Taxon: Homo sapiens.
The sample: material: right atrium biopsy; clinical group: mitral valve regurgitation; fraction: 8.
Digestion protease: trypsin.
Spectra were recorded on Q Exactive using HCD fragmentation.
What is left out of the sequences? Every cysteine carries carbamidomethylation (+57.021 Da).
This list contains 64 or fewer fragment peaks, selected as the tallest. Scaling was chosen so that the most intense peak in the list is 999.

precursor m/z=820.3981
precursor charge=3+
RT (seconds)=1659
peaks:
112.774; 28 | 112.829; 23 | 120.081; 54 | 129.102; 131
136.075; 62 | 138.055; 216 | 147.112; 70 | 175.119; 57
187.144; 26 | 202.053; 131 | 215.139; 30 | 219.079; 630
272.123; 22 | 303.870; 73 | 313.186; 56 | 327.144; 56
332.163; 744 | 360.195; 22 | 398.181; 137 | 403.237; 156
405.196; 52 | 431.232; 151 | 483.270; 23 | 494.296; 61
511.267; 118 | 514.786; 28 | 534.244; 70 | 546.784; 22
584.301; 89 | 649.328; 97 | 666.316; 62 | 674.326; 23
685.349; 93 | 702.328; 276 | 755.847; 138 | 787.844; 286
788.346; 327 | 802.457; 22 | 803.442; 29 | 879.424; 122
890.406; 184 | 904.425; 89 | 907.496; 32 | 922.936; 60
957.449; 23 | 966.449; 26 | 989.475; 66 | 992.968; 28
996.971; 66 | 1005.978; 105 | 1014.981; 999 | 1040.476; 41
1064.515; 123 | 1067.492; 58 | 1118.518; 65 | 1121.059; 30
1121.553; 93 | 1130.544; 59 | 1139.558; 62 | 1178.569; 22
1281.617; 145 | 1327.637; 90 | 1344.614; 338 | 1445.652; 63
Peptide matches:
* AM[+15.9949]IVPSSPSKTPEEVSTPAEEEK, 99%
PTMs: oxidation on M2; Calculated monoisotopic mass: 2458.1785 Da; Intensity explained: 61%; Cleavages seen: 14 of 22; Protein match: Ankyrin-2 (ANK2, Q01484); Residues: 3787-3809; Order not shown by the fragments: A1-M2, S7-K10, P12-E13, S16-T17, P18-A19
Ion assignments:
129.10  y1-H2O
147.11  y1
219.08  b2
272.12  PSS internal
313.19  PSK internal
332.16  b3
360.20  M[+15.9949]IV internal
403.24  a4
405.20  y3
431.23  b4
534.24  y4
584.30  PSSPSK internal
702.33  y6
879.42  b17²⁺
890.41  y8
922.94  y17²⁺
957.45  y18-H2O²⁺
966.45  y18²⁺
989.48  y9
1005.98  y19-H2O²⁺
1014.98  y19²⁺
1064.52  y20²⁺
1118.52  y10
1121.06  y21²⁺
1344.61  y12
1445.65  y13